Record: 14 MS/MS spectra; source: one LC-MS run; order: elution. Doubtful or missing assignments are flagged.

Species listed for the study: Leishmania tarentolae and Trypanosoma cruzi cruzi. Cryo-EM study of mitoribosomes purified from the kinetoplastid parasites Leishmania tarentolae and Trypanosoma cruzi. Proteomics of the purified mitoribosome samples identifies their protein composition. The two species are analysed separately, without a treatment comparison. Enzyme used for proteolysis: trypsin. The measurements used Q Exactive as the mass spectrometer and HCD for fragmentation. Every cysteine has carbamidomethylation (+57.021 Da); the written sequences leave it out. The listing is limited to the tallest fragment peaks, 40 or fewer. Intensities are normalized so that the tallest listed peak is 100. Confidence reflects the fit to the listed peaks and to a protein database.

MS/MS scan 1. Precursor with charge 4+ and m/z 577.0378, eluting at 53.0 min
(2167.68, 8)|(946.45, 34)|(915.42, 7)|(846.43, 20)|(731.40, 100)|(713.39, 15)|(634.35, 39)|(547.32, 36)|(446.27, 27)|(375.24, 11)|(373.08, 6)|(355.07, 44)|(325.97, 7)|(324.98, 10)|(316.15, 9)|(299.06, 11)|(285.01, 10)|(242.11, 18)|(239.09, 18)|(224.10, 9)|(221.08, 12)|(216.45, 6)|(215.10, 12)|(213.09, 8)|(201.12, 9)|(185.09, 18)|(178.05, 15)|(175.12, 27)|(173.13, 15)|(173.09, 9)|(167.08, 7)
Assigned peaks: 175.12 [y1+]; 375.24 [y3+]; 446.27 [y4+]; 547.32 [y5+]; 634.35 [y6+]; 731.40 [y7+]; 846.43 [y8+]; 946.45 [b9+]; 316.15 [b9+++]; 713.39 [y7-H2O+]; 167.08 [internal PS-H2O]; 173.09 [internal AT]; 173.13 [internal TV-CO]; 185.09 [internal PS]; 201.12 [internal TV]; 213.09 [internal DP]; 215.10 [internal VD]; 224.10 [internal PGS-H2O]; 242.11 [internal PGS]
Top candidate: MGAKREASDPGSATVDPSTATVR via the M+1 peak 90%
Mods: none
Theoretical neutral mass: 2303.1176 Da
Explained intensity: 73%
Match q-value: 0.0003
Taxon: Leishmania tarentolae
Precursor neutral mass: 2304.122 Da (M+1 peak)

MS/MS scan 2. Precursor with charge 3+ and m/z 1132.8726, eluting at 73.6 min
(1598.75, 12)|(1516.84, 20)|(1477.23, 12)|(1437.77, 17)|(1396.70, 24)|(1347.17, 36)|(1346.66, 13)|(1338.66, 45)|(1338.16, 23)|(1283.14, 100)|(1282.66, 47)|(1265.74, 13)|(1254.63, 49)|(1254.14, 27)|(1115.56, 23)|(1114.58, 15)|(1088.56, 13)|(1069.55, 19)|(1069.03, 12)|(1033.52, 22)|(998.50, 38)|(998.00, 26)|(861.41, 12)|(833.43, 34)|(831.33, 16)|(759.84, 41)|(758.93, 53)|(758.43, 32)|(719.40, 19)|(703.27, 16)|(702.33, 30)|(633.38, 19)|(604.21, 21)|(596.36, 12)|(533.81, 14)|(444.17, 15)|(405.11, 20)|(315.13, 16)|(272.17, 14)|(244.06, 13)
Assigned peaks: 596.36 [y5+]; 533.81 [y10++]; 1265.74 [y12+]; 633.38 [y12++]; 719.40 [y14++]; 998.00 [y19++]; 1033.52 [y20++]; 1069.03 [y21++]; 1254.14 [y25++]; 1346.66 [y27++]; 315.13 [b3+]; 444.17 [b4+]; 604.21 [b5+]; 703.27 [b6+]; 831.33 [b7+]; 1338.16 [y27-NH3++]; 405.11 [internal DEC]; 998.50 [y19++ isotope]; 1338.66 [y27-NH3++ isotope]; 1347.17 [y27++ isotope]
Top candidate: AQDECVQGPSSVAAPSEEDGDAKGAQTLPAPRR via the M+2 peak 90%
Mods: only the fixed ones
Theoretical neutral mass: 3393.5855 Da
Explained intensity: 42%
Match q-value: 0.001
Taxon: Leishmania tarentolae
Precursor neutral mass: 3395.596 Da (M+2 peak)

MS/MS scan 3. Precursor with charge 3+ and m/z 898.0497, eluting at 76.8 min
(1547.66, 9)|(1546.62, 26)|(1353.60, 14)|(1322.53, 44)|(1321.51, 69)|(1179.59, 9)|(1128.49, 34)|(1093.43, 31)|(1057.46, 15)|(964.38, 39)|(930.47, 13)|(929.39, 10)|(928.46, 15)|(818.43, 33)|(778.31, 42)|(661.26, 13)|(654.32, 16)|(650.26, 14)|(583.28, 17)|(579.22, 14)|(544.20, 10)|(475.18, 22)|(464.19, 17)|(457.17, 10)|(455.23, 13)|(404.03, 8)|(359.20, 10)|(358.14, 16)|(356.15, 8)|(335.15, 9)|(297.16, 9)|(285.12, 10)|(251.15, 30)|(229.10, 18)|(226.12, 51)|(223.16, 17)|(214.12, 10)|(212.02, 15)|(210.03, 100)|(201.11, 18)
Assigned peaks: 335.15 [y2+]; 464.19 [y3+]; 579.22 [y4+]; 650.26 [y5+]; 778.31 [y7+]; 964.38 [y9+]; 1093.43 [y10+]; 475.18 [b6+]; 929.39 [b11+]; 1057.46 [b12+]; 1128.49 [b13+]; 1353.60 [b15+]; 285.12 [b4-H2O+]; 457.17 [b6-H2O+]; 297.16 [internal QAP]; 356.15 [internal PGSN]; 455.23 [internal PGSNV]
Top candidate: SGSAGDPGSNVQAPQPM[Oxidation]EGEGAADECR via the M+2 peak 70% or SGSAGDPGSNVQAP[Oxidation]QPMEGEGAADECR via the M+2 peak 15%
The fragments leave the site open.
Taxon: Leishmania tarentolae
Precursor neutral mass: 2691.127 Da (M+2 peak)

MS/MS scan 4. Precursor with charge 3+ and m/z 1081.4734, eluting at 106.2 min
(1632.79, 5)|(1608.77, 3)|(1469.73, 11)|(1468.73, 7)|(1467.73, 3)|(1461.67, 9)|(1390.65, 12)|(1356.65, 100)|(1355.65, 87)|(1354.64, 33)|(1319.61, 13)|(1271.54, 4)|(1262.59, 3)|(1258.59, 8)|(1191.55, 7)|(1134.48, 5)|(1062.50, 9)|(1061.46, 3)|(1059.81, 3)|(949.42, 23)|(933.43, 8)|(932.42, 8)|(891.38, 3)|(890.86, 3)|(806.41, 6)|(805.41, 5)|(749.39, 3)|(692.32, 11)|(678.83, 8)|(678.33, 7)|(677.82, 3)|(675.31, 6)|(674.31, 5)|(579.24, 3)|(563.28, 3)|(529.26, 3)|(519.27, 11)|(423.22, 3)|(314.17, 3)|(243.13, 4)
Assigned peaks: 519.27 [y4+]; 949.42 [y8+]; 1062.50 [y9+]; 1191.55 [y10+]; 1262.59 [y11+]; 1319.61 [y12+]; 1390.65 [y13+]; 1461.67 [y14+]; 1608.77 [y15+]; 1134.48 [b13+]; 1271.54 [b14+]; 890.86 [b18++]; 1059.81 [p-CH4SO+++]; 314.17 [internal AEL]
Top candidate: DRGGSSGNASSASHTM[Oxidation]NFAAGAELPMSDWASR via the M+1 peak 90%
Mods: oxidation on M16
Theoretical neutral mass: 3240.3949 Da
Explained intensity: 24%
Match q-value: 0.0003
Taxon: Leishmania tarentolae
Precursor neutral mass: 3241.398 Da (M+1 peak)

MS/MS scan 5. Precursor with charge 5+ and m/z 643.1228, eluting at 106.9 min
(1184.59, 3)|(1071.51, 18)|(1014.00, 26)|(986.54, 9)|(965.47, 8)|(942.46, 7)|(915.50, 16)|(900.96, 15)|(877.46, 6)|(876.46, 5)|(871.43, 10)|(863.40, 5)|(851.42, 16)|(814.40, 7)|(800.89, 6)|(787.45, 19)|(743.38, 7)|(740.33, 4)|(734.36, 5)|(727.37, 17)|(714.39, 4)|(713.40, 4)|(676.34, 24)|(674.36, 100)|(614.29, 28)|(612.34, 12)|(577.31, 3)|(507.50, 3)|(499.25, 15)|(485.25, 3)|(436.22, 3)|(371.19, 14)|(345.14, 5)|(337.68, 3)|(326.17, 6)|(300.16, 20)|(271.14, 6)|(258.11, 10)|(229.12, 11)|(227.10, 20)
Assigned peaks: 743.38 [y12++]; 800.89 [y13++]; 851.42 [y14++]; 900.96 [y15++]; 965.47 [y16++]; 1014.00 [y17++]; 676.34 [y17+++]; 485.25 [b5+]; 614.29 [b6+]; 727.37 [b7+]; 814.40 [b8+]; 871.43 [b9+]; 436.22 [b9++]; 942.46 [b10+]; 1071.51 [b11+]; 1184.59 [b12+]; 227.10 [internal PE]; 229.12 [internal EV]; 258.11 [internal GAE]; 326.17 [internal PEV]; 345.14 [internal SGAE]; 371.19 [internal GAEL]
Top candidate: AARDAELSGAELPEVTDEEANRYHNLALR via the M+1 peak 90%
Mods: none
Theoretical neutral mass: 3209.5701 Da
Explained intensity: 52%
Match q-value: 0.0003
Taxon: Leishmania tarentolae
Precursor neutral mass: 3210.578 Da (M+1 peak)

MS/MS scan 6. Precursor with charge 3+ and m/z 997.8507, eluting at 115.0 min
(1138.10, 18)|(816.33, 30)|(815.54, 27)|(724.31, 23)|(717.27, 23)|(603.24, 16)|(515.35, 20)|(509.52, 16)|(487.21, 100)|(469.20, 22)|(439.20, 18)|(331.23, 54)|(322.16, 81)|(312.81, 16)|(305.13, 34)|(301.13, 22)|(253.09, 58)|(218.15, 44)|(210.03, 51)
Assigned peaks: 218.15 [y2+]; 331.23 [y3+]; 515.35 [y5+]; 815.54 [y8+]; 487.21 [b3+]; 717.27 [b5+]; 816.33 [b6+]; 469.20 [b3-H2O+]; 322.16 [a2+]; 253.09 [internal HD]; 301.13 [internal YH]
Top candidate: WYHDDVTVSTIRPTEPYDKATALLAK via the M+1 peak 90%
Mods: none
Theoretical neutral mass: 2989.5185 Da
Explained intensity: 71%
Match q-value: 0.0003
Taxon: Leishmania tarentolae
Precursor neutral mass: 2990.530 Da (M+1 peak)

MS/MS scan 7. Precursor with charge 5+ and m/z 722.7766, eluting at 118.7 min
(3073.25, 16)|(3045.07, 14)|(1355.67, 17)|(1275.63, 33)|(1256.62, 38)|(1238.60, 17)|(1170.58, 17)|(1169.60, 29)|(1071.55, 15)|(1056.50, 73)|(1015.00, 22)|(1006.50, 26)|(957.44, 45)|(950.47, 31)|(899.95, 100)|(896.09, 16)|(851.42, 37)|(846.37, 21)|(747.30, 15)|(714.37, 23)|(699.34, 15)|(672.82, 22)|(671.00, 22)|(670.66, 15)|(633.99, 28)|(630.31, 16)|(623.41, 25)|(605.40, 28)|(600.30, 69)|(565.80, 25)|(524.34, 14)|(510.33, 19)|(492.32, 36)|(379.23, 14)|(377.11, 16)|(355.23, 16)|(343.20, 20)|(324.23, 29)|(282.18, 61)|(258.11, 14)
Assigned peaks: 565.80 [y11++]; 851.42 [y16++]; 899.95 [y17++]; 600.30 [y17+++]; 950.47 [y18++]; 633.99 [y18+++]; 714.37 [y20+++]; 1071.55 [y30+++]; 510.33 [b5+]; 623.41 [b6+]; 1256.62 [b12+]; 1355.67 [b13+]; 282.18 [b3-H2O+]; 379.23 [b4-H2O+]; 492.32 [b5-H2O+]; 605.40 [b6-H2O+]; 1238.60 [b12-H2O+]; 258.11 [internal AGE]; 324.23 [internal PLL]; 343.20 [internal IQT]; 355.23 [internal LIQ]; 377.11 [internal SEC]
Top candidate: LSVPLLSECAGEVLIQTPPAHHEVRSPAGASTER via the M+1 peak 65% or LSVPLLSECAGEVLIQ[Deamidated]TPPAHHEVRSPAGASTER 20%
A deamidated peptide is hard to tell from a heavier isotope of the unmodified one.
Taxon: Leishmania tarentolae
Precursor neutral mass: 3608.847 Da (M+1 peak)

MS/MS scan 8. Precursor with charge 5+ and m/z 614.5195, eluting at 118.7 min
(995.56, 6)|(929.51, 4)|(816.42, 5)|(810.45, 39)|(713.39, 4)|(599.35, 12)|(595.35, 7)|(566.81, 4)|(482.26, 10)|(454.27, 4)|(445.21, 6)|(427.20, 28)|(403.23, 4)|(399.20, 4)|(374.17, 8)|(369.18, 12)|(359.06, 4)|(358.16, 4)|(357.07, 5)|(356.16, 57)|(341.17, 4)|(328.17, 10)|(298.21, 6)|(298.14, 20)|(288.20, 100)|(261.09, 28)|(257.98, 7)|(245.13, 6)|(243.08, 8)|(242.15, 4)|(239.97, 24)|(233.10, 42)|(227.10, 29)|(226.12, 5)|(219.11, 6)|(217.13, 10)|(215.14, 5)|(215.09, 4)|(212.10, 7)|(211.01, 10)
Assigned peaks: 288.20 [y2+]; 403.23 [y3+]; 599.35 [y5+]; 713.39 [y6+]; 810.45 [y7+]; 995.56 [y9+]; 566.81 [y10++]; 261.09 [b2+]; 374.17 [b3+]; 445.21 [b4+]; 243.08 [b2-H2O+]; 356.16 [b3-H2O+]; 427.20 [b4-H2O+]; 233.10 [a2+]; 212.10 [internal PN]; 217.13 [internal FP-CO]; 219.11 [internal AF]; 227.10 [internal PE]; 242.15 [internal LQ]; 245.13 [internal FP]; 298.14 [internal PEA]; 298.21 [internal ALL]; 369.18 [internal PEAA]; 482.26 [internal PEAAL]; 595.35 [internal PEAALL]
Top candidate: EMLAFPEAALLQNKESYHGKPNPVDLR via the M+1 peak 85%
Mods: none
Theoretical neutral mass: 3066.5597 Da
Explained intensity: 82%
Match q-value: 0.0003
Taxon: Leishmania tarentolae
Precursor neutral mass: 3067.561 Da (M+1 peak)

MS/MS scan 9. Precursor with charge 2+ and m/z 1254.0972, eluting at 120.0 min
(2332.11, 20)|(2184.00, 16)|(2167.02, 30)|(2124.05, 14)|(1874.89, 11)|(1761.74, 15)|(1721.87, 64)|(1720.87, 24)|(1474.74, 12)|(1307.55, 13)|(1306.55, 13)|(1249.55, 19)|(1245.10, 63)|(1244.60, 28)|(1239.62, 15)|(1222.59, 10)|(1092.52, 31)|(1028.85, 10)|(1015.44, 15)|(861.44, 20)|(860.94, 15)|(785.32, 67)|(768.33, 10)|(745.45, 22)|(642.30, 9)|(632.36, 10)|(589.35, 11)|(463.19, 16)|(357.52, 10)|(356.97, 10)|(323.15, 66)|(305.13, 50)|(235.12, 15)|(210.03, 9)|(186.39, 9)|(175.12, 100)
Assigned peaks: 175.12 [y1+]; 632.36 [y5+]; 745.45 [y6+]; 1720.87 [y15+]; 860.94 [y15++]; 323.15 [b3+]; 785.32 [b7+]; 1015.44 [b9+]; 1249.55 [b11+]; 1306.55 [b12+]; 1239.62 [y11-NH3+]; 305.13 [b3-H2O+]; 1244.60 [p-NH3++]; 235.12 [internal HP]; 463.19 [internal PSYD]; 861.44 [y15++ isotope]; 1245.10 [p-NH3++ isotope]; 1721.87 [y15+ isotope]
Top candidate: GQHPSYDMVYAGPMPEIFPGRR via the M+2 peak 90%
Mods: none
Theoretical neutral mass: 2504.1729 Da
Explained intensity: 71%
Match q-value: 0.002
Taxon: Leishmania tarentolae
Precursor neutral mass: 2506.180 Da (M+2 peak)

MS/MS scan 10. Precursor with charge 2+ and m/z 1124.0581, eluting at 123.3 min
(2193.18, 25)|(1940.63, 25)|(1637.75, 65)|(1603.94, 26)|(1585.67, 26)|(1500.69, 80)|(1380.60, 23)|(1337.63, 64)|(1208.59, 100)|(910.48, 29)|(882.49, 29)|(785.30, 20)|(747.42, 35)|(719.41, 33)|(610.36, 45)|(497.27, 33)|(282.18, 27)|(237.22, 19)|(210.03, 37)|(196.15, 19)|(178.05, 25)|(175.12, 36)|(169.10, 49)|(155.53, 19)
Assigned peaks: 175.12 [y1+]; 1208.59 [y9+]; 1337.63 [y10+]; 1500.69 [y11+]; 1637.75 [y12+]; 169.10 [b2+]; 282.18 [b3+]; 497.27 [b5+]; 610.36 [b6+]; 747.42 [b7+]; 910.48 [b8+]
Top candidate: PAITNLHYEPMWNQTLYR 90%
Mods: none
Theoretical neutral mass: 2246.0943 Da
Mass error: +3.3 ppm
Explained intensity: 63%
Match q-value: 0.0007
Taxon: Leishmania tarentolae
Precursor neutral mass: 2246.102 Da

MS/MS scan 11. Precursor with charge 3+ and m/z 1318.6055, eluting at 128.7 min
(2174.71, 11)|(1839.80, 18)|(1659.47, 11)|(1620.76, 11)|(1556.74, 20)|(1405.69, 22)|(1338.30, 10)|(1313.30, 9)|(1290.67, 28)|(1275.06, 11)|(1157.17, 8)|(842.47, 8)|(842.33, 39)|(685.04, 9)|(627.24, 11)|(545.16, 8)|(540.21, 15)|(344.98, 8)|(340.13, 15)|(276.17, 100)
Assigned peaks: 276.17 [y2+]; 1290.67 [y13+]; 1405.69 [y14+]; 1556.74 [y29++]; 1620.76 [y31++]; 340.13 [b3+]; 540.21 [b5+]; 627.24 [b6+]; 842.33 [b9+]; 1275.06 [b24++]; 1839.80 [b36++]
Top candidate: HSDAESSGAPKQN[Deamidated]AFGFMDADRLDDLAASQLTASGDTR 45% or HSDAESSGAPKQ[Deamidated]NAFGFMDADRLDDLAASQLTASGDTR 10%
Precursor neutral mass: 3952.795 Da

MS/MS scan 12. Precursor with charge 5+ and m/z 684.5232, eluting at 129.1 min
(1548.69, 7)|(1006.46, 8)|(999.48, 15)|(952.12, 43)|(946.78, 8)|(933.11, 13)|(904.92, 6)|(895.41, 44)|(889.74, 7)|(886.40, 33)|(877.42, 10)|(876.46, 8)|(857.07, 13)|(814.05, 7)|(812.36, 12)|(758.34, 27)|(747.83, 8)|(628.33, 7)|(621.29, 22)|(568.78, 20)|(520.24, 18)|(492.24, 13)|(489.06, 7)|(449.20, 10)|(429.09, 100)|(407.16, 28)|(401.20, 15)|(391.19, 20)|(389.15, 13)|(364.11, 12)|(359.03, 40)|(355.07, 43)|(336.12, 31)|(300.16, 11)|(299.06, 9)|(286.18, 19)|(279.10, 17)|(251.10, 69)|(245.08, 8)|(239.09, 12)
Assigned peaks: 391.19 [y3+]; 520.24 [y4+]; 758.34 [y6+]; 886.40 [y7+]; 999.48 [y8+]; 568.78 [y9++]; 747.83 [y12++]; 812.36 [y13++]; 814.05 [y20+++]; 857.07 [y21+++]; 895.41 [y22+++]; 952.12 [y24+++]; 1006.46 [y25+++]; 286.18 [b3+]; 401.20 [b4+]; 621.29 [b6+]; 933.11 [b24+++]; 245.08 [internal DE]; 251.10 [internal DY-CO]; 279.10 [internal DY]; 300.16 [internal LAD]; 336.12 [internal DYG]; 407.16 [internal ADYG]; 449.20 [internal DYGI]
Top candidate: TLADYGIDEFTRIDAIEENDHLQHTESER via the M+1 peak 99%
Mods: none
Theoretical neutral mass: 3416.5757 Da
Explained intensity: 63%
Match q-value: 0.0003
Taxon: Leishmania tarentolae
Precursor neutral mass: 3417.580 Da (M+1 peak)

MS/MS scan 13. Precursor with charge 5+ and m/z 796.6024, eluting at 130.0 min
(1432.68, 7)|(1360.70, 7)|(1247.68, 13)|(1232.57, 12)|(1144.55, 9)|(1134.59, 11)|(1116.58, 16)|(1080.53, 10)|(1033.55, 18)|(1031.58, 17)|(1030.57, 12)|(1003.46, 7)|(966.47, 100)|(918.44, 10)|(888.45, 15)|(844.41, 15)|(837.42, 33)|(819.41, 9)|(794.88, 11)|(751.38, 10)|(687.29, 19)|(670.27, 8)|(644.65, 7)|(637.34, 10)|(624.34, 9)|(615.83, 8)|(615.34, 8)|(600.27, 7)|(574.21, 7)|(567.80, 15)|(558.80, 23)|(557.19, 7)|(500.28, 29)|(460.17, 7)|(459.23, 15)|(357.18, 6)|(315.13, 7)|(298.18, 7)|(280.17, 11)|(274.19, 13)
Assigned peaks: 274.19 [y2+]; 500.28 [y4+]; 637.34 [y5+]; 751.38 [y6+]; 888.45 [y7+]; 1232.57 [y11+]; 794.88 [y14++]; 844.41 [y15++]; 966.47 [y17++]; 644.65 [y17+++]; 1144.55 [y20++]; 837.42 [b8+]; 1033.55 [b10+]; 1134.59 [b11+]; 567.80 [b11++]; 1247.68 [b12+]; 624.34 [b12++]; 819.41 [b8-H2O+]; 459.23 [b9-NH3++]; 1116.58 [b11-H2O+]; 558.80 [b11-H2O++]; 615.34 [b12-H2O++]; 615.83 [b12-NH3++]; 280.17 [internal PVT-H2O]; 298.18 [internal PVT]; 315.13 [internal AEN]; 357.18 [internal ENI]
Top candidate: LLQSHNGSPVTLLSGDAENIPFVDLQASADHNHPEVR via the M+1 peak 85%
Mods: none
Theoretical neutral mass: 3976.9668 Da
Explained intensity: 78%
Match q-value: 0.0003
Taxon: Leishmania tarentolae
Precursor neutral mass: 3977.976 Da (M+1 peak)

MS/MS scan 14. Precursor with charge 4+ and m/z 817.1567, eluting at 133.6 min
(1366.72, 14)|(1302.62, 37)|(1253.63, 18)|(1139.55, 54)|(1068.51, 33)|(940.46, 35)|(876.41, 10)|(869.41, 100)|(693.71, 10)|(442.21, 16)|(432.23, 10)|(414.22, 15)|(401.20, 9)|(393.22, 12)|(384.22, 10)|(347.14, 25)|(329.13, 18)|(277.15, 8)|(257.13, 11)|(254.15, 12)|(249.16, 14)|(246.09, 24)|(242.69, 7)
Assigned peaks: 393.22 [y3+]; 869.41 [y7+]; 940.46 [y8+]; 1068.51 [y9+]; 1139.55 [y10+]; 1302.62 [y11+]; 246.09 [b3+]; 347.14 [b4+]; 329.13 [b4-H2O+]; 442.21 [b5-H2O+]; 401.20 [internal SIEA]; 414.22 [internal LHY]
Top candidate: GMGTLSIEAPLERDLELHYAQAPSYEAFR via the M+1 peak 90%
Mods: none
Theoretical neutral mass: 3263.5921 Da
Explained intensity: 75%
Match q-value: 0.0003
Taxon: Leishmania tarentolae
Precursor neutral mass: 3264.598 Da (M+1 peak)